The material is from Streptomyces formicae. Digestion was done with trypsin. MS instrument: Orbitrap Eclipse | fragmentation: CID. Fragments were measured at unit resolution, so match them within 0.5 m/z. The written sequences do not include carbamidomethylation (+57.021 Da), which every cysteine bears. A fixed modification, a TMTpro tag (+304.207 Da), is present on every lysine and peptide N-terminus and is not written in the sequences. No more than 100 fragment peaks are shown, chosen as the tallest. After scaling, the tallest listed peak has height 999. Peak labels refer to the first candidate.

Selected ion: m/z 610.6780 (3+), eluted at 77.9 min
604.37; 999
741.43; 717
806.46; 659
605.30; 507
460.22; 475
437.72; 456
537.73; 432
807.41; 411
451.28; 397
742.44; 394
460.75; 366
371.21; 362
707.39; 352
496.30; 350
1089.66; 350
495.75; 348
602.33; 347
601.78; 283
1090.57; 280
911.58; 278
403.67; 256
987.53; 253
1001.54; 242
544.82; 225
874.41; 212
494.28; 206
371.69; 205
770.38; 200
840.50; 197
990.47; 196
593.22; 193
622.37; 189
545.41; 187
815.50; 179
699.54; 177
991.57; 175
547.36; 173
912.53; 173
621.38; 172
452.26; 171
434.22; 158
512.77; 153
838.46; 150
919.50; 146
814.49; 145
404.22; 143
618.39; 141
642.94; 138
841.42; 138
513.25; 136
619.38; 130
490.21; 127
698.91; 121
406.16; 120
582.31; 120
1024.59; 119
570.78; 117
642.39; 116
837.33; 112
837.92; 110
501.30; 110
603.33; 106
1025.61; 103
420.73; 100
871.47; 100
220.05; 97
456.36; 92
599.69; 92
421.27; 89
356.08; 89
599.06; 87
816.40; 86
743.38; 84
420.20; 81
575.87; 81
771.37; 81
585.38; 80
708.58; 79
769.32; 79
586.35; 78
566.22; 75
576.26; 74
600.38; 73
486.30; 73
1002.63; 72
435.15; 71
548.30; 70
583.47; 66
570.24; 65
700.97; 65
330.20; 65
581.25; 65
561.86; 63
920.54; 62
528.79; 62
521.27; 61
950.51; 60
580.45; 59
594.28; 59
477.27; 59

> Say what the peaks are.
434.22 (y4); 547.36 (y5); 604.37 (y6); 741.43 (y7); 371.21 (y7++); 840.50 (y8); 420.73 (y8++); 911.58 (y9); 456.36 (y9++); 1024.59 (y10); 512.77 (y10++); 420.20 (b1); 521.27 (b2); 707.39 (b3); 806.46 (b4); 919.50 (b5); 1089.66 (b7); 545.41 (b7++); 642.39 (b9++); 698.91 (b10++); 548.30 (y5 M+1); 605.30 (y6 M+1); 708.58 (b3 M+1); 742.44 (y7 M+1); 807.41 (b4 M+1); 841.42 (y8 M+1); 912.53 (y9 M+1); 920.54 (b5 M+1); 1090.57 (b7 M+1)

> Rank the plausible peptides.
DTWVIAVHGLGTTR
Confidence: 0.99

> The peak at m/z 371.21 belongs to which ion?
m/z 371.21 is labelled y7++, which refers to the last 7 residues (HGLGTTR), charge 2+.

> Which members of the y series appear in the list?
y4, y5, y6, y7, y8, y9 and y10.